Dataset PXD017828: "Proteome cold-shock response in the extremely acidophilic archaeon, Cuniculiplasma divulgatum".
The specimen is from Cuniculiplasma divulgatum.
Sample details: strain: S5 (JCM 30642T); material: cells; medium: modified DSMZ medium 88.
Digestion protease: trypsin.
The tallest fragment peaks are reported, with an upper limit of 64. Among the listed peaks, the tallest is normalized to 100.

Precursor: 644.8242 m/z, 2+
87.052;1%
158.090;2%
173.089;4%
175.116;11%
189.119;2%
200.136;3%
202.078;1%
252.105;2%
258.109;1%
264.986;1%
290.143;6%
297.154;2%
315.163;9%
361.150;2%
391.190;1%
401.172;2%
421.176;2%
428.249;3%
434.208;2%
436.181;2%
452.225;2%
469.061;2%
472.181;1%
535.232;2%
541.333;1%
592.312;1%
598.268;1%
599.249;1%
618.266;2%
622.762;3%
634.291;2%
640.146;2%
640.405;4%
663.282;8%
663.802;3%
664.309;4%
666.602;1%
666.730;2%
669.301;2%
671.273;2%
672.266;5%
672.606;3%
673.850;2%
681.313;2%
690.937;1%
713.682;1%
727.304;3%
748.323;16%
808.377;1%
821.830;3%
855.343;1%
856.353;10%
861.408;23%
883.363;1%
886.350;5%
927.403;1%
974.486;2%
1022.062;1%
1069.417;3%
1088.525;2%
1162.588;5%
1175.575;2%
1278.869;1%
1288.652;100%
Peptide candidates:
  LSNIINNESER (secure, 99%)
Calculated mass: 1287.6419 Da
Explained intensity: 58%
Backbone bonds with an ion: 8 of 10
Protein: DNA topoisomerase (ATP-hydrolyzing) (CPM_0589, A0A1N5TKH0)
Location: 442-452
Protein's organism: Cuniculiplasma divulgatum
Order taken from the database: N7-E8, S9-E10
Peak assignments: 175.116 [y1], 391.190 [y3], 634.291 [y5], 748.323 [y6], 861.408 [y7], 974.486 [y8], 1088.525 [y9], 1175.575 [y10], 315.163 [b3], 428.249 [b4], 541.333 [b5], 158.090 [y1-NH3], 297.154 [b3-H2O], 1288.652 [parent]